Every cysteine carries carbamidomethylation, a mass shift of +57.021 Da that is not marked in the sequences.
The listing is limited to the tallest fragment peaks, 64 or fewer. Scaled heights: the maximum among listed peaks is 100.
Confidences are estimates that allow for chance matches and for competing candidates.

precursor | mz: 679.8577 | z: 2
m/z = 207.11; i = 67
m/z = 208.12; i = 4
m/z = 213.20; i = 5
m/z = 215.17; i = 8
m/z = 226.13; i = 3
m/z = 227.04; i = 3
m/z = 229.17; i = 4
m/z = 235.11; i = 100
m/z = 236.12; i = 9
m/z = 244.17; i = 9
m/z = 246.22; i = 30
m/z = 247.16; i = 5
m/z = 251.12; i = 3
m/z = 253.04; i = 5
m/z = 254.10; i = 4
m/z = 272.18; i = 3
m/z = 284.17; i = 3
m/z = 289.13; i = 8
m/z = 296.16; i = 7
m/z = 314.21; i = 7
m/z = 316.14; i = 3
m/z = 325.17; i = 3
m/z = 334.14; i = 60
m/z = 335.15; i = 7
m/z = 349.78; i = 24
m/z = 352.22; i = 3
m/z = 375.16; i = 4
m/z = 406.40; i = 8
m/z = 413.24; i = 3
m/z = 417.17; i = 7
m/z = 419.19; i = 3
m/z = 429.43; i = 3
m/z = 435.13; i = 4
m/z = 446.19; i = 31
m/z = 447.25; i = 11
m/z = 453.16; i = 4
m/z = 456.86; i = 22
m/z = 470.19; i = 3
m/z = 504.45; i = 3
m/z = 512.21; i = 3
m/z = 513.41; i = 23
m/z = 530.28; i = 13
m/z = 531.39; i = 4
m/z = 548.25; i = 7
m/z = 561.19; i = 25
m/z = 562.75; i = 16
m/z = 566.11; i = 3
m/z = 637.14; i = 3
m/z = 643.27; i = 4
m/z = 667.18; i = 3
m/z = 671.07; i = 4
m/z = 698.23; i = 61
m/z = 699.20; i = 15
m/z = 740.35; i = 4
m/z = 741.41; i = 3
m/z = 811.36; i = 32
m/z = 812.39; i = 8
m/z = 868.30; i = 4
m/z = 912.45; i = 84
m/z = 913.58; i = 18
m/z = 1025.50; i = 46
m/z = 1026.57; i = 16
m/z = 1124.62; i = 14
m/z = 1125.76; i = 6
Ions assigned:
y2 +AR: 246.22
y3 +E: 375.16
y4 +A: 446.19
y5 +D: 561.19
y6 +H: 698.23
y6^2: 349.78
y7 +I: 811.36
y7^2: 406.40
y8 +T: 912.45
y8^2: 456.86
y9 +I: 1025.50
y9^2: 513.41
y10 +V: 1124.62
y10^2: 562.75
b2 +SF: 235.11
b3 +V: 334.14
b4 +I: 447.25
b5 +T: 548.25
y2-NH3: 229.17
b3-H2O: 316.14
b5-H2O: 530.28
b6-H2O: 643.27
a2: 207.11
a4: 419.19
b5-H2O+i: 531.39
y6+i: 699.20
y7+i: 812.39
y8+i: 913.58
y9+i: 1026.57
y10+i: 1125.76
Possible identities:
1. SFVITIHDAEAR, probability 99%
Modifications: none
Chemical formula: C60H95N17O19
Share of listed intensity explained: 83%
Bonds covered: 9 of 11
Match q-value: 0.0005
Taxon: Bacillus subtilis
Termini: one end was not made by the enzyme

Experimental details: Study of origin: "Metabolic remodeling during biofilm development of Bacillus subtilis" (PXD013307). Species of origin: Bacillus subtilis subsp. subtilis NCIB 3610 = ATCC 6051 = DSM 10. Protein digestion was performed with trypsin. Fragmentation type: HCD. MS2 resolution: low (0.5 m/z tolerance).